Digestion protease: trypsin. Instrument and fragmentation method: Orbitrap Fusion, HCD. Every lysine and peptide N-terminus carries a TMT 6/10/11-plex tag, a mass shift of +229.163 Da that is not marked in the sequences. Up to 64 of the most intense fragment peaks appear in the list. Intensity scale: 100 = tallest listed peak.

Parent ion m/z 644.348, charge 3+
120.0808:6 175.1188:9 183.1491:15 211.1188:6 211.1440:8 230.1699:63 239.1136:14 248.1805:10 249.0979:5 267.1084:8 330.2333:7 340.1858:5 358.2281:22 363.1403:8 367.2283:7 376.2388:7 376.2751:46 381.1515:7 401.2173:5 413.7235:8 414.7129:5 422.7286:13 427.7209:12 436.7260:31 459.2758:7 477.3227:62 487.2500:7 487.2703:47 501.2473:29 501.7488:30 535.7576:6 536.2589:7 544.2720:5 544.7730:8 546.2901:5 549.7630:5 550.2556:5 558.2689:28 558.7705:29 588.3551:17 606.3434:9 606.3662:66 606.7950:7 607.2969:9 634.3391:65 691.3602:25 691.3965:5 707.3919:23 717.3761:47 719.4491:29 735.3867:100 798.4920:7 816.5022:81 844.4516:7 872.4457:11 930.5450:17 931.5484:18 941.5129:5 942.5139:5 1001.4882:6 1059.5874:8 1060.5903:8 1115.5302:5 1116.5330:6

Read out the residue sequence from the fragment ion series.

The precursor, m/z 644.348 with charge state 3+, has neutral mass 1930.022 Da.

With water plus a proton (19.018) as the starting point, the y ladder from the C-terminus reads:
y1 376.2751: +357.2573 = K(+229.16)
y2 477.3227: +101.0476 = T
y3 606.3662: +129.0435 = E
y4 719.4491: +113.0829 = L/I
y5 816.5022: +97.0531 = P
y6 930.5450: +114.0428 = N
y7 1059.5874: +129.0424 = E
Spacing between the final y ion and MH+: 871.44 = a gap that this step does not resolve

Starting from a proton (1.007), the b series reads from the N-terminus:
b 358.2281: +357.2208 = a gap that may be Q, or A + G, after taking off the terminal +229.16 (this step gives no order)
b 487.2703: +129.0422 = E
b 634.3391: +147.0688 = F
b 735.3867: +101.0476 = T
b 872.4457: +137.0590 = H
b 1001.4882: +129.0425 = E
b 1115.5302: +114.0420 = N

The steps fix [357.2208]EFTHENPLETK, where a mass stands for residues that they leave open. Each L may be isoleucine.

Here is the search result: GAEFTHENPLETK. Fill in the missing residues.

Gap 357.2208 -> [TMT6plex]-GA (357.222)
Peptide mass: 1930.020 Da (calculated).

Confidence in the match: 99%
Interpreted peaks: [(376.2751, "y1"), (477.3227, "y2"), (606.3662, "y3"), (719.4491, "y4"), (816.5022, "y5"), (930.5450, "y6"), (1059.5874, "y7"), (358.2281, "b2"), (487.2703, "b3"), (634.3391, "b4"), (735.3867, "b5"), (872.4457, "b6"), (436.7260, "b6(2+)"), (1001.4882, "b7"), (501.2473, "b7(2+)"), (1115.5302, "b8"), (558.2689, "b8(2+)"), (606.7950, "b9(2+)"), (588.3551, "y3-18"), (798.4920, "y5-18"), (717.3761, "b5-18"), (427.7209, "b6-18(2+)"), (330.2333, "a2"), (459.2758, "a3"), (606.3434, "a4"), (707.3919, "a5"), (844.4516, "a6"), (183.1491, "internal PL-28"), (211.1188, "internal TH-28"), (211.1440, "internal PL"), (239.1136, "internal TH"), (249.0979, "internal HE-18"), (267.1084, "internal HE"), (340.1858, "internal PLE"), (363.1403, "internal HEN-18"), (381.1515, "internal HEN"), (120.0808, "imm F"), (230.1699, "whole tag"), (501.7488, "b7(2+) iso1"), (558.7705, "b8(2+) iso1"), (607.2969, "b9(2+) iso1"), (931.5484, "y6 iso1"), (1060.5903, "y7 iso1"), (1116.5330, "b8 iso1")]